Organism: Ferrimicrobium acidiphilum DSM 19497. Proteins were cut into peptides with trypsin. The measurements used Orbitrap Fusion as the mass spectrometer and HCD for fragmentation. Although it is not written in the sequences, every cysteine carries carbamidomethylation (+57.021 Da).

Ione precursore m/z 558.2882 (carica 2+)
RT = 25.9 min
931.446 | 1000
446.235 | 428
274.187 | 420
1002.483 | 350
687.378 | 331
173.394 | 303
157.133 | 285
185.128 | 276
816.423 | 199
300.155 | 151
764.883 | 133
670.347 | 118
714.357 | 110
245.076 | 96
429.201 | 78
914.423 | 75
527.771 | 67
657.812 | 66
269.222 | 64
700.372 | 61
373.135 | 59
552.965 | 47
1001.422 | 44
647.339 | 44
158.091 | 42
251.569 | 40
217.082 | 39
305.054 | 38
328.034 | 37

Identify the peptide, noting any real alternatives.
LADEQLGDVR, 99%

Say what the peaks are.
a2 at 157.133 | y1-NH3 at 158.091 | b2 at 185.128 | int DE-CO at 217.082 | int DE at 245.076 | y2 at 274.187 | b3 at 300.155 | int DEQ at 373.135 | b4 at 429.201 | y4 at 446.235 | b6 at 670.347 | y6 at 687.378 | y7 at 816.423 | y8-NH3 at 914.423 | y8 at 931.446 | y9 at 1002.483

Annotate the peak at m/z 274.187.
At m/z 274.187 the ion is y2, which denotes the last 2 residues (VR), charge 1+.

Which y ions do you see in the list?
y2, y4, y6, y7, y8 and y9.

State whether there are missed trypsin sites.
No, none.

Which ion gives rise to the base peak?
The ion at m/z 931.446 is y8, corresponding to the last 8 residues (DEQLGDVR), charge 1+.